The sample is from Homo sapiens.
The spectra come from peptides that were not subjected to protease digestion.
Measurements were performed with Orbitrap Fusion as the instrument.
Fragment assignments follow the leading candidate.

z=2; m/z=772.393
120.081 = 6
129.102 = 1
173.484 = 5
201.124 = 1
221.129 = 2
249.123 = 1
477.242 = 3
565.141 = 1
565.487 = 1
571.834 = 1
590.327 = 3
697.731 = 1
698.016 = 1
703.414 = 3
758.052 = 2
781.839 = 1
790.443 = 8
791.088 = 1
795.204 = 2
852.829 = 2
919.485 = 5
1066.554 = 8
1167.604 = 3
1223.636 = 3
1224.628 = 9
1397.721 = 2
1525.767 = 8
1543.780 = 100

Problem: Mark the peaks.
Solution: 477.242 is y(4)+ | 590.327 is y(5)+ +L | 703.414 is y(6)+ +I | 790.443 is y(7)+ +S | 919.485 is y(8)+ +E | 1066.554 is y(9)+ +F | 1167.604 is y(10)+ +T | 1224.628 is y(11)+ +G | 1223.636 is b(11)+ | 1543.780 is precursor+ | 120.081 is imm F

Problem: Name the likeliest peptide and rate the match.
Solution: ATFGTFESILRSSQ (prob. 99%)

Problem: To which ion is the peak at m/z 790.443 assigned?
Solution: m/z 790.443 is labelled y(7)+, which refers to the last 7 residues (SILRSSQ), charge 1+.

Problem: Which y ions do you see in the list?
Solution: y4, y5, y6, y7, y8, y9, y10 and y11.

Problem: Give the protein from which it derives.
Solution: Cytoskeleton-associated protein 4 (CKAP4, Q07065), residues 167 to 180.